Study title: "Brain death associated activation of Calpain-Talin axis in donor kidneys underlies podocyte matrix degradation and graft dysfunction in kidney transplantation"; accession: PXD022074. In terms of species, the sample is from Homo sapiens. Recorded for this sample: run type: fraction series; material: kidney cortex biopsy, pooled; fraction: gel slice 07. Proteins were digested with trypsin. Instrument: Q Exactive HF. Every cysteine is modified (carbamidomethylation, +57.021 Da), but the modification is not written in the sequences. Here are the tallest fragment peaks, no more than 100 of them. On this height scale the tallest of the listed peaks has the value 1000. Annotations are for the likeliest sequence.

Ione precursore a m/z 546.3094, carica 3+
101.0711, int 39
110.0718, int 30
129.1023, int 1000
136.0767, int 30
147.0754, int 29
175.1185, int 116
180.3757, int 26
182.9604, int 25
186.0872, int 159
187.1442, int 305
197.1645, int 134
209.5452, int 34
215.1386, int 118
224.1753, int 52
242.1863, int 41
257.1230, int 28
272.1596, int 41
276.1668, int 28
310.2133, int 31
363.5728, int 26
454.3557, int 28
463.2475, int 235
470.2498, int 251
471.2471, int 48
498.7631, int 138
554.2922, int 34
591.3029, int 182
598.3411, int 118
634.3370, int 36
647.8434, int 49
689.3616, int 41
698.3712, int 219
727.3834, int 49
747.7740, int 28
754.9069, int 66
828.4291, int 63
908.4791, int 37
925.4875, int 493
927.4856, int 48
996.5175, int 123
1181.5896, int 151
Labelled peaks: 175.1185 is y(1), 276.1668 is y(2), 470.2498 is y(4), 598.3411 is y(5), 727.3834 is y(6), 828.4291 is y(7), 925.4875 is y(8), 463.2475 is y(8)(2+), 996.5175 is y(9), 498.7631 is y(9)(2+), 1181.5896 is y(11), 591.3029 is y(11)(2+), 647.8434 is y(12)(2+), 698.3712 is y(13)(2+), 754.9069 is y(14)(2+), 242.1863 is b(2), 689.3616 is y(13)-H2O(2+), 224.1753 is b(2)-H2O, 186.0872 is internal GQ, 187.1442 is internal IT-CO, 215.1386 is internal IT, 257.1230 is internal GQA, 272.1596 is internal TIG, 101.0711 is imm Q, 110.0718 is imm H
Top candidate: KITIGQAPTEKGHTR, 99%
Mods: none | Molecular formula: C70H121N23O22 | Monoisotopic mass: 1635.9057 Da | Mass error: +0.4 ppm | Cleavages seen: 12 of 14 | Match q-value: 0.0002 | Protein match: C-1-tetrahydrofolate synthase, cytoplasmic (MTHFD1, P11586) | Position in protein: 543-557 | Species: Homo sapiens | Order taken from the database: G5-Q6, G12-H13